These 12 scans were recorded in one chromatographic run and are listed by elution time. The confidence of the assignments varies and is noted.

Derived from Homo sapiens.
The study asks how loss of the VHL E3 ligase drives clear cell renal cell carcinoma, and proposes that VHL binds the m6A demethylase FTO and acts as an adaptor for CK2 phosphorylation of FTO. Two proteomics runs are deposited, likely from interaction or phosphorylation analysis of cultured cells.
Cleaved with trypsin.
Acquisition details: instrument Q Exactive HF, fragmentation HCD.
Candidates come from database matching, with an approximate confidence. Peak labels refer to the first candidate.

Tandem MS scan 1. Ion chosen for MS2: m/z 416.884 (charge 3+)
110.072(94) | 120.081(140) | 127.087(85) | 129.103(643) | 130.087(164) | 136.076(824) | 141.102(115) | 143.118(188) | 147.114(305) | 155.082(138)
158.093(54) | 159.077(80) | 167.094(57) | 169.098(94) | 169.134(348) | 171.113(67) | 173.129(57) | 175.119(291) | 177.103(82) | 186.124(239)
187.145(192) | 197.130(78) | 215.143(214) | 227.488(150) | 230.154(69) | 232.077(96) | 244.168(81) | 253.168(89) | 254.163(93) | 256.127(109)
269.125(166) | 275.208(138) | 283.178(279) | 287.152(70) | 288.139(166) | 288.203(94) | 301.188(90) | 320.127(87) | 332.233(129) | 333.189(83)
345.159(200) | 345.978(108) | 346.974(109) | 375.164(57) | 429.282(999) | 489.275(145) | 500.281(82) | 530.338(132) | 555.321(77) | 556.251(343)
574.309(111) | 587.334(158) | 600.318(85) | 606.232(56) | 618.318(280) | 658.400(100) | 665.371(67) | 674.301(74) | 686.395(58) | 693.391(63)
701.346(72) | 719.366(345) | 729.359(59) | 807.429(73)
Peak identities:
- internal GP-CO, 127.087
- a1, 129.103
- y1-NH3, 130.087
- imm. Y, 136.076
- y1, 147.114
- internal GP, 155.082
- internal GK, 186.124
- y4²⁺, 215.143
- internal TPG, 256.127
- internal GPN, 269.125
- y2, 275.208
- internal PGK, 283.178
- b2, 288.139
- y3, 332.233
- b3, 345.159
- internal PNY, 375.164
- y4, 429.282
- y5, 530.338
- b5, 556.251
- y6, 693.391
- y7, 807.429
Proposed sequence: (carb)-IMGPNYTPGKK
Probability correct: 0.85
Monoisotopic mass: 1247.6332 Da | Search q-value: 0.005 | Protein match: Elongation factor 2 (EEF2, P13639)

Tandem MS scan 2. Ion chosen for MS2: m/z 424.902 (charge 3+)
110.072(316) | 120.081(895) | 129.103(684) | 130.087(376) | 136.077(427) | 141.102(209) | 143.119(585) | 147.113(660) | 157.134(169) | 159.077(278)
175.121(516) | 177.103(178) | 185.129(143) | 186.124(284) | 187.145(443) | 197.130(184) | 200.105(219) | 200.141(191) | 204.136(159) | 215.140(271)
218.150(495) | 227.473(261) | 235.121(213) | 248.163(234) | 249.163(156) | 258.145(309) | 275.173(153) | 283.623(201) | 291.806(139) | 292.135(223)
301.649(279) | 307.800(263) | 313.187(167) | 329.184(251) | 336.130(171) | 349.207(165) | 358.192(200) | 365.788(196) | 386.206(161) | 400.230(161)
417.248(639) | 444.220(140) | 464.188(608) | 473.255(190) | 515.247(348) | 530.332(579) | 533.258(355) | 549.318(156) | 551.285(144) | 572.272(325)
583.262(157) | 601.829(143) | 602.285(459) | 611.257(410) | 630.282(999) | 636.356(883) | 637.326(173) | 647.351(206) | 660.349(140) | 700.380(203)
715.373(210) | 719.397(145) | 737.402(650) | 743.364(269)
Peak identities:
- y1-H2O, 129.103
- y1-NH3, 130.087
- y1, 147.113
- b2, 159.077
- y2-H2O, 200.141
- y2, 218.150
- internal LAQ, 313.187
- y3-NH3, 329.184
- y4, 417.248
- b4, 444.220
- y5, 530.332
- b5, 630.282
- a6, 715.373
- b6, 743.364
Proposed sequence: ASREE(cam)ILAQAK
Probability correct: 0.65
Next best: ASRE(cam)EILAQAK, 0.05

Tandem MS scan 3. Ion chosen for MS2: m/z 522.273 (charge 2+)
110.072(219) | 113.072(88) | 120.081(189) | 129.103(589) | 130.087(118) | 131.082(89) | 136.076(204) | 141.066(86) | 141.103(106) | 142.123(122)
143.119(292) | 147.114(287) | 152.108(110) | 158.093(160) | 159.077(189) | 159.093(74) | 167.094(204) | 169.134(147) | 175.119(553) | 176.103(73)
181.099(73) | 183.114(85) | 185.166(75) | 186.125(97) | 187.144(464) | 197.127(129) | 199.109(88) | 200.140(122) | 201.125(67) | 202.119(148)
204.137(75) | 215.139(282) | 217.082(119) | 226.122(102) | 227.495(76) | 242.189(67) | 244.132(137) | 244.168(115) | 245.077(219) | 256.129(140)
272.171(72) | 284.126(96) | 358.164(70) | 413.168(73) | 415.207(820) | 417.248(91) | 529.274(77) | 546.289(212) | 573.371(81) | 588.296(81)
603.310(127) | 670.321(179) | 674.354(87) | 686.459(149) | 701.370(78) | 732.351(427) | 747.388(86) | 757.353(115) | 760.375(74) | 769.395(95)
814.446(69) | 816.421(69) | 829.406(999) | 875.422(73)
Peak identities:
- y1-NH3, 158.093
- y1, 175.119
- a2, 187.144
- b2-H2O, 197.127
- b2, 215.139
- y5-NH3²⁺, 358.164
- internal PE(cam)E, 413.168
- y6²⁺, 415.207
- y3, 417.248
- y4, 546.289
- y5, 732.351
- y6, 829.406
Proposed sequence: LTPE(cam)EIER
Probability correct: 0.75

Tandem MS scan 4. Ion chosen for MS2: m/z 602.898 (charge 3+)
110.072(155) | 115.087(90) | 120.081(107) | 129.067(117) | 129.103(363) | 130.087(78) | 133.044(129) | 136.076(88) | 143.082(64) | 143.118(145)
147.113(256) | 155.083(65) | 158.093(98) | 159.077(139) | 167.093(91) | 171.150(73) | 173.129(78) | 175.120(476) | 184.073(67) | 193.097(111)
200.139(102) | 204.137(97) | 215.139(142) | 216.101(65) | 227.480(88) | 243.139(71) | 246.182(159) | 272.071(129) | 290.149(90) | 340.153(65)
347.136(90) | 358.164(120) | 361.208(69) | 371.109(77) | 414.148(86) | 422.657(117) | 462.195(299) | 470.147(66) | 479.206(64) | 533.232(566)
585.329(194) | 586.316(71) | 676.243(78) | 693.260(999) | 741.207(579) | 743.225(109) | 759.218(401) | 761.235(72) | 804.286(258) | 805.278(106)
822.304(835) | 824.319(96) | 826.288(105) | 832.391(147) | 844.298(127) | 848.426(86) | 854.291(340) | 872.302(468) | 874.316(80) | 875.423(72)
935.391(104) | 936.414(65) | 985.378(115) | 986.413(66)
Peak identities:
- imm. H, 110.072
- imm. C(cam), 133.044
- y1-NH3, 158.093
- y1, 175.120
- b2-H2O, 272.071
- y2, 290.149
- y5²⁺, 347.136
- b6-H2O²⁺, 371.109
- y3, 462.195
- internal C(cam)HGD, 470.147
- y4, 533.232
- y5-NH3, 676.243
- y5, 693.260
- b6-H2O, 741.207
- b6, 759.218
- y6-H2O, 804.286
- y6-NH3, 805.278
- y6, 822.304
- b7-H2O, 854.291
- b7, 872.302
- y7, 935.391
- b8, 985.378
Proposed sequence: EC(cam)C(cam)HGDLLEC(cam)AD(cam)DR
Probability correct: 0.65
Next best: EC(cam)C(cam)HGDLLEC(cam)ADD(cam)R, 0.05

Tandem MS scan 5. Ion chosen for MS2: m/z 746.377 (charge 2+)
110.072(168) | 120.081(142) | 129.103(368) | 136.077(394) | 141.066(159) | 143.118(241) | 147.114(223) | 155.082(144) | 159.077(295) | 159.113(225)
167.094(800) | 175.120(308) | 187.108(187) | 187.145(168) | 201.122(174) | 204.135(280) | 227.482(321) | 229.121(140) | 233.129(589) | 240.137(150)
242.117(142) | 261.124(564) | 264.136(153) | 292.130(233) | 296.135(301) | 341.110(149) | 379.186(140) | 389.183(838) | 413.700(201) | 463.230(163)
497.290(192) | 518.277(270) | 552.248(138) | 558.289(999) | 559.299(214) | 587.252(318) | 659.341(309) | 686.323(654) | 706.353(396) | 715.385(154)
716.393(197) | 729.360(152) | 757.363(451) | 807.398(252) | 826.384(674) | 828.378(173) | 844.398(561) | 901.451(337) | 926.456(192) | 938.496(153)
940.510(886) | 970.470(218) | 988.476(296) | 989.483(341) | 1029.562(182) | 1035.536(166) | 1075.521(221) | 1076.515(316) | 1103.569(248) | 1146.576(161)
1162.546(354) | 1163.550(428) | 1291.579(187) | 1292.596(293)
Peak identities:
- y1-H2O, 129.103
- imm. Y, 136.077
- y1, 147.114
- a2, 233.129
- b2, 261.124
- b3, 389.183
- b4, 552.248
- y4, 558.289
- y5, 659.341
- y8, 940.510
- y9, 1103.569
Proposed sequence: PYQYPALTPE(cam)QK
Probability correct: 0.70

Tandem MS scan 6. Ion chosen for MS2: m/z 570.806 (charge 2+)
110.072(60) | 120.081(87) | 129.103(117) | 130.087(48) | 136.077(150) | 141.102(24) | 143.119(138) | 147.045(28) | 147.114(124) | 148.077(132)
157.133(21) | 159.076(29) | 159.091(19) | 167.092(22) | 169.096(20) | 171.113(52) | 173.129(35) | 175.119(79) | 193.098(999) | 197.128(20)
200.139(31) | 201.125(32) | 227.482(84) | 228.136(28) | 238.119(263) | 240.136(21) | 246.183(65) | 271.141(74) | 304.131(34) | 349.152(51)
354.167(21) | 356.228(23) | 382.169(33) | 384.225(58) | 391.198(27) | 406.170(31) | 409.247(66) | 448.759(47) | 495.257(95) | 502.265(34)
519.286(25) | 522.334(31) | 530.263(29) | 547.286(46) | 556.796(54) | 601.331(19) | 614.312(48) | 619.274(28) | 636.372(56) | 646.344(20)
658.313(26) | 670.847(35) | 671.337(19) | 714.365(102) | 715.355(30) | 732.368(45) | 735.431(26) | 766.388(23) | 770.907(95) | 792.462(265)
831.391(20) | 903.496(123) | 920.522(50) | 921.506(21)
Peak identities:
- y1-H2O, 129.103
- y1-NH3, 130.087
- imm. Y, 136.077
- y1, 147.114
- a1, 193.098
- internal NL-CO, 200.139
- internal NL, 228.136
- y2, 246.183
- internal GVN, 271.141
- b2, 349.152
- internal GVNL, 384.225
- internal NLY, 391.198
- b3, 406.170
- y3, 409.247
- y4, 522.334
- b5, 619.274
- y5, 636.372
- b6-H2O, 714.365
- b6-NH3, 715.355
- b6, 732.368
- y6, 735.431
- y7, 792.462
- y8-NH3, 903.496
- y8, 920.522
Proposed sequence: (cam)-YQGVNLYVK
Probability correct: 0.90
Monoisotopic mass: 1139.5975 Da | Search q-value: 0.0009

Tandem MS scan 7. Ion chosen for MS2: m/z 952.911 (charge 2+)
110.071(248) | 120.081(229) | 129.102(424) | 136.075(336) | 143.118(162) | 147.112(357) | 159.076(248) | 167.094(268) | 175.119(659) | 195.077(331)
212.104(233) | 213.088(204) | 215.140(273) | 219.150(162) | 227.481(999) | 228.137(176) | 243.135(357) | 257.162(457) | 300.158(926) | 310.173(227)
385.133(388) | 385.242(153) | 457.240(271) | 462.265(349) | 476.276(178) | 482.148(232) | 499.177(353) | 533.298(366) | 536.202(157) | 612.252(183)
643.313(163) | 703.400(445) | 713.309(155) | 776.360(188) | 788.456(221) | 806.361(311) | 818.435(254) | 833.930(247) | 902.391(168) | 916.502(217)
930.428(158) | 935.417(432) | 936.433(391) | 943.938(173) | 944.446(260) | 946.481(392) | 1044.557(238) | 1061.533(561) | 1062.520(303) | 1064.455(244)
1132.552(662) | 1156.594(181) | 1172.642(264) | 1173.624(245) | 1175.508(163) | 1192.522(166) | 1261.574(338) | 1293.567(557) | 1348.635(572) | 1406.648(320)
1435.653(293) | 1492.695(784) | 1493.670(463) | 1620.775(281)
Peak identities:
- imm. F, 120.081
- y1-H2O, 129.102
- imm. Y, 136.075
- y1, 147.112
- b2-NH3, 195.077
- b2, 212.104
- y2, 310.173
- internal PD(cam)D, 385.133
- y3, 457.240
- b4-NH3, 482.148
- b4, 499.177
- b5, 612.252
- y5, 643.313
- b6, 713.309
- y6, 806.361
- y7, 935.417
- y8, 1064.455
- y9-NH3, 1175.508
- y9, 1192.522
- y10, 1293.567
- y11, 1406.648
Proposed sequence: NPD(cam)DITQEEYGEFYK
Probability correct: 0.35
Next best: NPDD(cam)ITQEEYGEFYK, 0.35

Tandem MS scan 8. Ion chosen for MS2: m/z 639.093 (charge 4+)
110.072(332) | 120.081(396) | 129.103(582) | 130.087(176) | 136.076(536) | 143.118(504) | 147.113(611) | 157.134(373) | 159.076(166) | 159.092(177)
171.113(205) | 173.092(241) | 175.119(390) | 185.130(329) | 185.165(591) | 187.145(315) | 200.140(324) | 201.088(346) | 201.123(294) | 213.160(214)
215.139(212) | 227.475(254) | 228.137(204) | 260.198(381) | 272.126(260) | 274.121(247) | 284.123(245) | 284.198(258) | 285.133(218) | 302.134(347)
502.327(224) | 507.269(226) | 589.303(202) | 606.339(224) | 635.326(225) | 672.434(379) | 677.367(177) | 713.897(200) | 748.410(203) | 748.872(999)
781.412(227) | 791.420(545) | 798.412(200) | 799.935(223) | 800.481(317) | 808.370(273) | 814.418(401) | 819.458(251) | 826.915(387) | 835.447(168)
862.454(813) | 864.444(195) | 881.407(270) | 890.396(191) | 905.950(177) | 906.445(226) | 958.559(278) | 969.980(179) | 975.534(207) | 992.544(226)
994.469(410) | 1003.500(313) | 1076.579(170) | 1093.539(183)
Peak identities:
- y1-H2O, 129.103
- y1-NH3, 130.087
- y1, 147.113
- a2, 185.165
- b2, 213.160
- y2, 260.198
- internal DVG, 272.126
- internal GLL, 284.198
- y4, 502.327
- y6, 672.434
- b12²⁺, 748.872
- b13²⁺, 798.412
- y8, 800.481
- b14²⁺, 826.915
- b16²⁺, 905.950
- b16²⁺ isotope, 906.445
- y10, 958.559
- b18²⁺, 969.980
Proposed sequence: IVSRPEELRED(cam)DVGTGAGLLEIK
Probability correct: 0.20
Next best: IVSRPEELREDD(cam)VGTGAGLLEIK, 0.15; IVSRPE(cam)ELREDDVGTGAGLLEIK, 0.10; IVSRPEE(cam)LREDDVGTGAGLLEIK, 0.10

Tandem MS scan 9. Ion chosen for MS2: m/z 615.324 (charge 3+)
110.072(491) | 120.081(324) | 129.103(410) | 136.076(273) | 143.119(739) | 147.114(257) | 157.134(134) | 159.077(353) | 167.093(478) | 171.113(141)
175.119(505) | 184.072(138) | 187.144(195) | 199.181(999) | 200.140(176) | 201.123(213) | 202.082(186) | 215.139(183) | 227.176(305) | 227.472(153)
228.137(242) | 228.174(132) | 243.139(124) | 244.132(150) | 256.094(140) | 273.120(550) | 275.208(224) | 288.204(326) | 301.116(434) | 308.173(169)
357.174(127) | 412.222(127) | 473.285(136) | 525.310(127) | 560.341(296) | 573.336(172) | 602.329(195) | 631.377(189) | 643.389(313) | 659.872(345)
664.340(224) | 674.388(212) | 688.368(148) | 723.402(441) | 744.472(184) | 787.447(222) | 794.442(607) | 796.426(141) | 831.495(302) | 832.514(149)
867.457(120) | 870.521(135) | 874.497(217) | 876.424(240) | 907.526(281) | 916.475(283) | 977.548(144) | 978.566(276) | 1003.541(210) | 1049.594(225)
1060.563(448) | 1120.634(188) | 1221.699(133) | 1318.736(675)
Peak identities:
- imm. H, 110.072
- a1, 167.093
- y1, 175.119
- y2, 288.204
- b2, 308.173
- y5, 631.377
- b5, 664.340
- y6, 744.472
- y7, 831.495
- b7, 876.424
Proposed sequence: H(cam)LEINPDHSIIETLR
Probability correct: 0.30
Next best: (cam)-HLEINPDHSIIETLR, 0.10

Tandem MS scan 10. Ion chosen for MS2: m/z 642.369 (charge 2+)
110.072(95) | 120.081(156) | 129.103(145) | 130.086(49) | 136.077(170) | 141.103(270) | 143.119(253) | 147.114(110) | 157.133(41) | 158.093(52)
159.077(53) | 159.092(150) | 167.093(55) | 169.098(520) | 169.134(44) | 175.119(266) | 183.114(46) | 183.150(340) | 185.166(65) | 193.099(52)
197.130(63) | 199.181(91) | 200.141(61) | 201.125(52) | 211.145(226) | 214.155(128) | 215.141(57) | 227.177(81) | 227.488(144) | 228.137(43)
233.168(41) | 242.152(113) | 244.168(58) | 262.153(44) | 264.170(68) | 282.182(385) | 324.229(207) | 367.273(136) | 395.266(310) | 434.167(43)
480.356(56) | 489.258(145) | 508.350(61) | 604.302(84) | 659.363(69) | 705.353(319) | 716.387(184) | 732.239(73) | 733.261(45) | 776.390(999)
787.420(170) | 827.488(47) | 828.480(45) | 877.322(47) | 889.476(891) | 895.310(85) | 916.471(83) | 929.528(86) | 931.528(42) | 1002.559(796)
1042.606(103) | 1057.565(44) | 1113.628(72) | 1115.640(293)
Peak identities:
- a2, 141.103
- y1-NH3, 158.093
- internal AS, 159.077
- b2, 169.098
- y1, 175.119
- internal PI-CO, 183.150
- internal IL-CO, 199.181
- internal PI, 211.145
- internal IL, 227.177
- y2, 262.153
- b3-H2O, 264.170
- b3, 282.182
- internal PIL, 324.229
- a4, 367.273
- b4, 395.266
- a5, 480.356
- b5, 508.350
- y5, 604.302
- y6, 705.353
- y7, 776.390
- y8, 889.476
- y9, 1002.559
- y10, 1115.640
Proposed sequence: APILIATD(cam)VASR
Probability correct: 0.70

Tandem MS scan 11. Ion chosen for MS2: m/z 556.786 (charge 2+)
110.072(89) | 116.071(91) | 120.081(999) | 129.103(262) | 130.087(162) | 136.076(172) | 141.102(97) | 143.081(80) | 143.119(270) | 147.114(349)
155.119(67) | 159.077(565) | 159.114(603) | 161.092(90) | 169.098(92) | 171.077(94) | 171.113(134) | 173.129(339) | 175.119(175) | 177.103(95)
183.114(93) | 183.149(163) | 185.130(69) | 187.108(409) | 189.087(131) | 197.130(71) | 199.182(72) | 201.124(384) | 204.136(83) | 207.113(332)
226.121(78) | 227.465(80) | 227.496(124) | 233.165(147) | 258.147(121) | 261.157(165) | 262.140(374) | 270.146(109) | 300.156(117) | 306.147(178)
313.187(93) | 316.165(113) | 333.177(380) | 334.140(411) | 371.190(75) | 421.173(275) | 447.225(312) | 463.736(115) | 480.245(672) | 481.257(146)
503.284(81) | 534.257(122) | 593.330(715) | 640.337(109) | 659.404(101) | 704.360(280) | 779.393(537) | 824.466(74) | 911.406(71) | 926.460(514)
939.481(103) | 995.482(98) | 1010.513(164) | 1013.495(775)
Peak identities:
- imm. F, 120.081
- y1-H2O, 129.103
- y1-NH3, 130.087
- y1, 147.114
- a2, 159.114
- b2-H2O, 169.098
- b2, 187.108
- y2, 262.140
- internal E(cam)L, 300.156
- internal FE(cam)-CO, 306.147
- b3-H2O, 316.165
- y3, 333.177
- internal FE(cam), 334.140
- internal SFE(cam), 421.173
- internal FE(cam)L, 447.225
- y7²⁺, 463.736
- y4, 480.245
- internal SFE(cam)L, 534.257
- y5, 593.330
- y6, 779.393
- y7, 926.460
- y8-H2O, 995.482
- y8, 1013.495
Proposed sequence: VSFE(cam)LFADK
Probability correct: 0.75

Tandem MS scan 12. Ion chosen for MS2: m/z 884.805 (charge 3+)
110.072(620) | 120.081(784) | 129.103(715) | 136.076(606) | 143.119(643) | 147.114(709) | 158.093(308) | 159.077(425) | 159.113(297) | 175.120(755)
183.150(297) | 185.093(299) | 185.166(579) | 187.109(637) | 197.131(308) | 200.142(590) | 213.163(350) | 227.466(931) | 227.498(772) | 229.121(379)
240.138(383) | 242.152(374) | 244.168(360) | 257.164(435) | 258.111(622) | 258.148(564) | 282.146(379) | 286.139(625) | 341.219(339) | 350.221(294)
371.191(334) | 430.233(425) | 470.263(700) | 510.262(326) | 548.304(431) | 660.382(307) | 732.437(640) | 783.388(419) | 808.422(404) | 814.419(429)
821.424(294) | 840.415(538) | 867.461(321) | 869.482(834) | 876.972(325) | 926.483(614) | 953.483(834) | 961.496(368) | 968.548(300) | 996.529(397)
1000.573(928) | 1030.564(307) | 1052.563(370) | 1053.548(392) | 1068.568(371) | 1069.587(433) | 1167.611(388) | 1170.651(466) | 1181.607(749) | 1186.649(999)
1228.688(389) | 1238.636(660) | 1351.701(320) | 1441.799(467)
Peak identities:
- imm. H, 110.072
- imm. F, 120.081
- y1-H2O, 129.103
- y1, 147.114
- a2, 185.166
- b2, 213.163
- y2-H2O, 257.164
- y2-NH3, 258.148
- internal VEG, 286.139
- b3, 350.221
- y4-NH3, 430.233
- y5, 548.304
- y7, 732.437
- b6, 783.388
- b7, 840.415
- y8, 869.482
- b8, 953.483
- y9, 968.548
- b18²⁺, 996.529
- b9, 1052.563
- y10, 1069.587
- y11, 1170.651
- b10, 1181.607
- b11, 1238.636
- b12, 1351.701
Proposed sequence: VIHD(cam)NFGIVEGLMTTVHAITATQK
Probability correct: 0.70